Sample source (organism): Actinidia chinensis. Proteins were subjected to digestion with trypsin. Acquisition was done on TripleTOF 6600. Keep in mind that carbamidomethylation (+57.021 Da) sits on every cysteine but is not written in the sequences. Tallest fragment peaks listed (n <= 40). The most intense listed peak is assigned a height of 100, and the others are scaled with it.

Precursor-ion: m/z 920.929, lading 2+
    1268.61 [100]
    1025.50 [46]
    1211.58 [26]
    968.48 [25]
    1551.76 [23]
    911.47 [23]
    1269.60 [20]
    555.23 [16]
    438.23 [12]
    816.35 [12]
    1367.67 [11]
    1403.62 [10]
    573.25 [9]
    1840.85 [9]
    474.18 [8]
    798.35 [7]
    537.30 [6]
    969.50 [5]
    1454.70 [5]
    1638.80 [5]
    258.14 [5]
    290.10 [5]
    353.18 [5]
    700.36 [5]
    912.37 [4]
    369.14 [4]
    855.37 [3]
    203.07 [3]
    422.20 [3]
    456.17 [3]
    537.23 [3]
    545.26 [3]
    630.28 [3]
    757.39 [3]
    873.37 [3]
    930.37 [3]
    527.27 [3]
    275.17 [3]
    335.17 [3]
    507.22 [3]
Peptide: SDSPSVGWGGPGGYVYQK
Confidence: confident, 99%
Modified residues: none | Chemical formula: C83H117N21O27 | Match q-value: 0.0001 | Precursor neutral mass: 1839.843 Da | Stretches of unproven order: S1-D2, P11-G12, Q17-K18
Peak annotations: b_2 at 203.07 | y_2-NH3 at 258.14 | y_2 at 275.17 | b_3 at 290.10 | b_4-H2O at 369.14 | y_3 at 438.23 | b_5-H2O at 456.17 | b_5 at 474.18 | y_4 at 537.30 | a_6 at 545.26 | b_6-H2O at 555.23 | b_6 at 573.25 | b_7 at 630.28 | y_5 at 700.36 | y_6 at 757.39 | b_8-H2O at 798.35 | b_8 at 816.35 | b_9-H2O at 855.37 | b_9 at 873.37 | y_8 at 911.47 | b_10-H2O at 912.37 | y_9 at 968.48 | y_10 at 1025.50 | y_11 at 1211.58 | y_12 at 1268.61 | y_13 at 1367.67 | b_15 at 1403.62 | y_14 at 1454.70 | y_15 at 1551.76 | y_16 at 1638.80 | p at 1840.85